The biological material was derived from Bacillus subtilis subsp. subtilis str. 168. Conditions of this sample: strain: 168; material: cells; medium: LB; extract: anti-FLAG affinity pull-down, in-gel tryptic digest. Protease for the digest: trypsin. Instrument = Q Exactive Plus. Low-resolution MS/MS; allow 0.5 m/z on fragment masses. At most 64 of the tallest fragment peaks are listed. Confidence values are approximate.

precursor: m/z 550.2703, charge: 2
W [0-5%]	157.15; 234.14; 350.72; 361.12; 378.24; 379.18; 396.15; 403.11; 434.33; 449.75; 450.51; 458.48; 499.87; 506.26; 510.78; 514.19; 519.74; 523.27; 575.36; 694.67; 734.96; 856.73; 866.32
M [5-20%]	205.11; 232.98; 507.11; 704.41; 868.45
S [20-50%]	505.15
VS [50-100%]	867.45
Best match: MTYRNTWK
Conf.: moderate, 80%
Other possibilities: none found
Precursor neutral mass: 1098.526 Da
Interpreted peaks: y(3) = 434.33, y(5) = 704.41, y(6) = 867.45, b(2) = 232.98, a(2) = 205.11, y(6) iso1 = 868.45